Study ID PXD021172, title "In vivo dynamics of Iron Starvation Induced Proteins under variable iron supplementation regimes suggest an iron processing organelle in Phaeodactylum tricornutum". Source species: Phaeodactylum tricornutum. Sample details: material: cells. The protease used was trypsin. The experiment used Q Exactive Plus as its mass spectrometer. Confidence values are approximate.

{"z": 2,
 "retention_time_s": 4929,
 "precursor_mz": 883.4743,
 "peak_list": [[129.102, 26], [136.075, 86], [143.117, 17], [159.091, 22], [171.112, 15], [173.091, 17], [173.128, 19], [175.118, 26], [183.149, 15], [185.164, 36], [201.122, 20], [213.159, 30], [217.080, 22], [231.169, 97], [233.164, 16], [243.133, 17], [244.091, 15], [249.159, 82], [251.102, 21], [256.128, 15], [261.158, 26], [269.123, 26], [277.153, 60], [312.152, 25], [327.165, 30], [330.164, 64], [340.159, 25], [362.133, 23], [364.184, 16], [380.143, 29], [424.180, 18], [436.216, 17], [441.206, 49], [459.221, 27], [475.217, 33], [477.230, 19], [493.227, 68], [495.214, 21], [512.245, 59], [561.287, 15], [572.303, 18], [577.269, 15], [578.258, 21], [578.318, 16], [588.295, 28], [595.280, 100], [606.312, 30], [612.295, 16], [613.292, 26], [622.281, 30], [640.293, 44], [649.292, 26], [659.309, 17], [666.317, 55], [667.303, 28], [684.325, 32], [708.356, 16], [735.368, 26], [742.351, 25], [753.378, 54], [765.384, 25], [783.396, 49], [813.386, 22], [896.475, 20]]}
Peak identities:
- 231.17: y2 +IV
- 277.15: b2 +IY
- 364.18: b3 +S
- 493.23: b4 +E
- 606.31: b5 +L
- 753.38: b6 +F
- 213.16: y2-H2O
- 475.22: b4-H2O
- 588.30: b5-H2O
- 735.37: b6-H2O
- 249.16: a2
- 578.32: a5
- 256.13: int PSA
- 312.15: int SEL-H2O
- 327.17: int PSAA
- 330.16: int SEL
- 362.13: int YSE-H2O
- 380.14: int YSE
- 441.21: int PSAAN
- 477.23: int SELF
- 512.25: int PSAANA
- 136.08: Imm-Y
Shortlist:
- IYSELFPSAANATAVIV | 0.90
Monoisotopic mass: 1764.9298 Da | Error: +2.4 ppm | Backbone bonds with an ion: 6 of 16 | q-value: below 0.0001 | From protein: Major facilitator superfamily (MFS) profile domain-containing protein (PHATRDRAFT_43611, B7FSU9) | Precursor neutral mass: 1764.934 Da | Residues the ladder does not order: I1-Y2, P7-V15, I16-V17